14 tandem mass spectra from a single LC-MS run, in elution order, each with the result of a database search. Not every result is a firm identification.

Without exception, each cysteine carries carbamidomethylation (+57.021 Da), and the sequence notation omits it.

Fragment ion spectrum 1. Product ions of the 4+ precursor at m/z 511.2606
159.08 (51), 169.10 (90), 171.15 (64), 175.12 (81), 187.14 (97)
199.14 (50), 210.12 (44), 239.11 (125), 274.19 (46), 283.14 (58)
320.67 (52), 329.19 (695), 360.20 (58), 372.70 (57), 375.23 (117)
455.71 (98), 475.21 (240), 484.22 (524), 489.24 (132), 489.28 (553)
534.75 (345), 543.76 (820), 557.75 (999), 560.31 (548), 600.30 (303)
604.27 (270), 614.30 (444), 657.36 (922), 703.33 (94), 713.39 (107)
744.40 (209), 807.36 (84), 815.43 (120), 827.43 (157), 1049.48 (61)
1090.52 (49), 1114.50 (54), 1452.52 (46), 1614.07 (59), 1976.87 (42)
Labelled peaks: y1+ +R (175.12) | y2+ +V (274.19) | y3+ +T (375.23) | y4+ +N (489.28) | y5+ +A (560.31) | y6+ +P (657.36) | y6++ (329.19) | y7+ +S (744.40) | y7++ (372.70) | y8+ +A (815.43) | b2+ +HT (239.11) | b8++ (455.71) | b9++ +G (484.22) | b10+ +F (1114.50) | b10++ (557.75) | b11++ +I (614.30) | y6-NH3++ (320.67) | b9-H2O++ (475.21) | internal AS (159.08) | internal PA (169.10) | internal PAN (283.14)
Candidates, best first:
1. HTVYTHGNGFIASPANTVR | 0.99
Modifications: none | Matched intensity: 68% | Order taken from the database: H1-T2, V3-N8

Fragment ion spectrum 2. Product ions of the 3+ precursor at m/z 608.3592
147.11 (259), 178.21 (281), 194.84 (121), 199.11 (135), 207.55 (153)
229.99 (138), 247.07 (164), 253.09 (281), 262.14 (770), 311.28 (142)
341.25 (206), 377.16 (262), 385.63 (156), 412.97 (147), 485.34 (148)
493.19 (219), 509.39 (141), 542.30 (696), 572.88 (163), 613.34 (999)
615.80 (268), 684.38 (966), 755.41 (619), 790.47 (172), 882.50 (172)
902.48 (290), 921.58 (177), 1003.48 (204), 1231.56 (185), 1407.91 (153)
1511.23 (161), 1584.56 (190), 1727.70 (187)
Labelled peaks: y5+ (542.30) | y6+ +A (613.34) | y7+ +A (684.38) | y8+ +A (755.41) | y9+ +F (902.48) | b3+ +KVI (341.25) | b9+ (921.58)
Candidates, best first:
1. KVIKPVAGQFAAAGVNPR | 0.90
Modifications: none | Matched intensity: 42% | Order taken from the database: K1-I3, K4-Q9, G14-R18

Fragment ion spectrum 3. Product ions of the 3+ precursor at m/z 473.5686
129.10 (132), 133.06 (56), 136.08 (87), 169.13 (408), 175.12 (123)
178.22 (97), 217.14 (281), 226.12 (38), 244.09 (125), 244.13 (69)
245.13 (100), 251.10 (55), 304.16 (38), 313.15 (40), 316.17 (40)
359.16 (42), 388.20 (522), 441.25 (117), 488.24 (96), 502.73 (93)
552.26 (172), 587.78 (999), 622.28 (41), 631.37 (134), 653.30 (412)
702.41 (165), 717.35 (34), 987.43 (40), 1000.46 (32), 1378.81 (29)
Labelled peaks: y1+ +R (175.12) | y2+ +E (304.16) | y4+ +PS (488.24) | y6++ +MR (388.20) | y8++ +ND (502.73) | y9++ +V (552.26) | y10++ +A (587.78) | y11++ +M (653.30) | b2+ +LM (245.13) | b3+ +A (316.17) | y8-NH3+ (987.43) | a2+ (217.14)
Candidates, best first:
1. LMAVNDMRPSER | 0.99
Modifications: none | Matched intensity: 63% | Order taken from the database: N5-D6, M7-R8, P9-S10

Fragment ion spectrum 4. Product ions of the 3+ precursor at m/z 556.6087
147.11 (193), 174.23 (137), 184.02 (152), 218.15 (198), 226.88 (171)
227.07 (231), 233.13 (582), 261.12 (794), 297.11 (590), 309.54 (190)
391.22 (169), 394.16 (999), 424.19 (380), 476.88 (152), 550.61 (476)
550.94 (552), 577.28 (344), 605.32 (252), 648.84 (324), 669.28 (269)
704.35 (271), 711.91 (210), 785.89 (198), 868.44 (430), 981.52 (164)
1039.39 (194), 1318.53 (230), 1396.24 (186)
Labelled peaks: y1+ +K (147.11) | y2+ +A (218.15) | y5+ +TEE (577.28) | y7+ +YK (868.44) | y8+ +I (981.52) | y10++ +DL (605.32) | y11++ +S (648.84) | y12-NH3++ (704.35) | b2-NH3+ (227.07) | b6-H2O+ (669.28) | prec-H2O+++ (550.61) | prec-H2O+++ isotope (550.94)
Candidates, best first:
1. QDQSDLIYKTEEAK | 0.99
Modifications: none | Matched intensity: 41% | Order taken from the database: Q1-Q3, D5-L6, Y8-K9, T10-E12

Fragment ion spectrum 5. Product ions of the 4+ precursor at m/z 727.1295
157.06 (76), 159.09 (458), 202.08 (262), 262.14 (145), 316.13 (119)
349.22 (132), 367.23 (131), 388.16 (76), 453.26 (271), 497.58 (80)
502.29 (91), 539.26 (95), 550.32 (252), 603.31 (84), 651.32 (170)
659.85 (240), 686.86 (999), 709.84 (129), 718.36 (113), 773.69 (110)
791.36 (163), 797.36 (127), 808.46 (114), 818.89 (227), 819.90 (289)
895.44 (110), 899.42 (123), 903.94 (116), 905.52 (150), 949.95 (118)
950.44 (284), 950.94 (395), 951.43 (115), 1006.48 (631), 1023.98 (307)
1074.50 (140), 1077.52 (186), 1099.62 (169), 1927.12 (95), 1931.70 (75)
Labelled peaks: y8+ (808.46) | y9+ +P (905.52) | y9++ (453.26) | y11+ +PP (1099.62) | y11++ (550.32) | b14++ (818.89) | b16++ +VA (903.94) | b12-H2O++ (709.84)
Candidates, best first:
1. FHNRPQPDLETTAEVAPPPPAPATVPR | 0.60

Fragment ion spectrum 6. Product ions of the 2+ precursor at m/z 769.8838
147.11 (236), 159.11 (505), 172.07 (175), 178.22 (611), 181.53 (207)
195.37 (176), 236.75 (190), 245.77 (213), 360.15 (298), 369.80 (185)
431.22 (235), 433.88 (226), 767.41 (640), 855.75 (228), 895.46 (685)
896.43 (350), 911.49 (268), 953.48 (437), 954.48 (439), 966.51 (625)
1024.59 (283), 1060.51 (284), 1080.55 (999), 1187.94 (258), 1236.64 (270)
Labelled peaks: y1+ +K (147.11) | y6+ (767.41) | y7+ +Q (895.46) | y8+ +A (966.51) | y9+ +N (1080.55) | y11+ +GV (1236.64) | b4+ (360.15) | internal NG (172.07)
Candidates, best first:
1. TSNGVNAQTFCLVK | 0.99
Modifications: only the fixed ones | Matched intensity: 44% | Order taken from the database: T1-N3, T9-V13

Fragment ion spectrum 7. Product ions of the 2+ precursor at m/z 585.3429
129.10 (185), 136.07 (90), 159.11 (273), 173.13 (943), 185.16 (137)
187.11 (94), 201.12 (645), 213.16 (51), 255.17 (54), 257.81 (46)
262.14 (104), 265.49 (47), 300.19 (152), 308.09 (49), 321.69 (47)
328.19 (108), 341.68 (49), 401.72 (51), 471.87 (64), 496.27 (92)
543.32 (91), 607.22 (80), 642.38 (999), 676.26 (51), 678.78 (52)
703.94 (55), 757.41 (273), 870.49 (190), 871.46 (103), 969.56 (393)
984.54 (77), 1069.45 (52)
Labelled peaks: y6+ (642.38) | y6++ (321.69) | y7+ +D (757.41) | y8+ +L (870.49) | y9+ +V (969.56) | b2+ +TV (201.12) | b3+ +V (300.19) | y1-H2O+ (129.10) | a2+ (173.13) | internal VL-CO (185.16) | internal VL (213.16) | internal VLD (328.19) | internal PGVEL (496.27)
Candidates, best first:
1. TVVLDPGVELK | 0.90
Modifications: none | Matched intensity: 74% | Order taken from the database: T1-V2, P6-K11

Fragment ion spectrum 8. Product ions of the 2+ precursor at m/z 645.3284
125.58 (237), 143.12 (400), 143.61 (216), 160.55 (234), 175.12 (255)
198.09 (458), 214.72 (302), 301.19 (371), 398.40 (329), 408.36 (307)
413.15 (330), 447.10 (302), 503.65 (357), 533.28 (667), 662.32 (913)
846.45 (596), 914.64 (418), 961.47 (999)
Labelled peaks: y1+ +R (175.12) | y4+ +WAT (533.28) | y5+ +E (662.32) | y7+ +AI (846.45) | y8+ +D (961.47) | b3-H2O+ (198.09)
Candidates, best first:
1. GTGIDAIEWATR | 0.90
Modifications: none | Matched intensity: 51% | Order taken from the database: G1-I4, A6-I7, W9-T11

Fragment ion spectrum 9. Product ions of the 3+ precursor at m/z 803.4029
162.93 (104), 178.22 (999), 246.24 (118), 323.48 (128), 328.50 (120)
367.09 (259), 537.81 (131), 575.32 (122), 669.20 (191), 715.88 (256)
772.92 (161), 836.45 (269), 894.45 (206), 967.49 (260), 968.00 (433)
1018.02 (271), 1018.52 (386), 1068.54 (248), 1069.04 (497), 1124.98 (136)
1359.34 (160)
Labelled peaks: y13++ (715.88) | y15++ +QI (836.45) | y17++ +FD (967.49) | y18++ +T (1018.02) | y19++ +T (1068.54) | y17++ isotope (968.00) | y18++ isotope (1018.52) | y19++ isotope (1069.04)
Candidates, best first:
1. SGQTTFDQIATLRWDGGLAQSR | 0.60

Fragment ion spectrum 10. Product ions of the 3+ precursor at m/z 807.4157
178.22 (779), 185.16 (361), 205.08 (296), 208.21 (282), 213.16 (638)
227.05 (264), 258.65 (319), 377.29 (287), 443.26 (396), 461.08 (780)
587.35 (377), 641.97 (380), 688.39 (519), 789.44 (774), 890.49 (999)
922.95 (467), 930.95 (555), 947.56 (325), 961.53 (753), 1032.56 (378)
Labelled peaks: y5+ (587.35) | y6+ +T (688.39) | y7+ +T (789.44) | y8+ +T (890.49) | y9+ +A (961.53) | y10+ +A (1032.56) | y19++ (930.95) | b2+ +VL (213.16) | a2+ (185.16)
Candidates, best first:
1. VLVTFPGEGDASSQAATTTIEAVR | 0.90
Modifications: none | Matched intensity: 54% | Order taken from the database: V1-L2, V3-F5, P6-Q14, I20-R24

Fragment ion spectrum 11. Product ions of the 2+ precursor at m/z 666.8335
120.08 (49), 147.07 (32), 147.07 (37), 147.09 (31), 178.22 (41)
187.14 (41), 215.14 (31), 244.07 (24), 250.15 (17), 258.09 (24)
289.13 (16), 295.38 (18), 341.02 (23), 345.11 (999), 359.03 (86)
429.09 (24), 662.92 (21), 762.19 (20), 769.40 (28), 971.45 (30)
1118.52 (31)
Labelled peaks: y6+ (769.40) | y8+ +SD (971.45) | y9+ +F (1118.52) | b2+ +TL (215.14) | a2+ (187.14) | imm F (120.08)
Candidates, best first:
1. TLFSDGYFLNR | 0.90
Modifications: none | Matched intensity: 13% | Order taken from the database: T1-L2, S4-D5, G6-R11

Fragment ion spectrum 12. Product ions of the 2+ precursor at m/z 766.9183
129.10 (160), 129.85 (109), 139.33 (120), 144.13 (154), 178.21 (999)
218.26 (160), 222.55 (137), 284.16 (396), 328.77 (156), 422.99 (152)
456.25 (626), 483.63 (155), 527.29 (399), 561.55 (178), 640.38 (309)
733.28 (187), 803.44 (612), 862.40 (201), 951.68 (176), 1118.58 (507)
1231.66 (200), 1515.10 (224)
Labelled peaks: y4+ (456.25) | y5+ +A (527.29) | y6+ +L (640.38) | y7+ +Y (803.44) | y10+ +DSL (1118.58) | y11+ +L (1231.66) | b3-H2O+ (284.16)
Candidates, best first:
1. TSLLDSLYLAPSPR | 0.90
Modifications: none | Matched intensity: 48% | Order taken from the database: T1-L3, D5-L7, P11-R14

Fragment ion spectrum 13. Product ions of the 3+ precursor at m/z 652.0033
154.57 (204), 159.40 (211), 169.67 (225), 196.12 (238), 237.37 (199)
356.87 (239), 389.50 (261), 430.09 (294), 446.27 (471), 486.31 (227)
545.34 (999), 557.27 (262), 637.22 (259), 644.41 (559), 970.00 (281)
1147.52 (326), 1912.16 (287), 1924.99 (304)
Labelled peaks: y4+ (446.27) | y5+ +V (545.34) | y6+ +V (644.41) | b12+ (1147.52)
Candidates, best first:
1. ALGTPGYDASVDYVVSALR | 0.60

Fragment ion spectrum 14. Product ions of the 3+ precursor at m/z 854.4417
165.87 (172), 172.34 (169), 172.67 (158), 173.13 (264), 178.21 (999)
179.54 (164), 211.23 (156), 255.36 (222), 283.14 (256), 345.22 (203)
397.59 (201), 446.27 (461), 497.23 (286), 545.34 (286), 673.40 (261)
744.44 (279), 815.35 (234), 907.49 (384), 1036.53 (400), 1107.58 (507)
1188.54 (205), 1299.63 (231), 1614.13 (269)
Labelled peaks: y3+ +GLR (345.22) | y4+ +T (446.27) | y5+ +V (545.34) | y6+ +Q (673.40) | y7+ +A (744.44) | y8+ +Y (907.49) | y9+ +E (1036.53) | y10+ +A (1107.58) | a2+ (173.13) | internal PAN (283.14)
Candidates, best first:
1. TVTVDDLTIDPANVAEYAQVTGLR | 0.90
Modifications: none | Matched intensity: 49% | Order taken from the database: T1-V14, G22-R24

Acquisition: Sample: Mycolicibacterium smegmatis. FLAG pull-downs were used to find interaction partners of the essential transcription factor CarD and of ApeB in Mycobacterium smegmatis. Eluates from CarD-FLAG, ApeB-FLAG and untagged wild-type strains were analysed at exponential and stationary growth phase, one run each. Experimental condition: material: cells; genotype: wild type (untagged); time: stationary phase (24 h); medium: Middlebrook 7H9 with 0.2% glycerol and 0.05% Tween 80; extract: anti-FLAG immunoprecipitation eluate. Enzyme used for proteolysis: trypsin. Tandem mass spectra were obtained on Orbitrap Fusion Lumos by means of HCD fragmentation.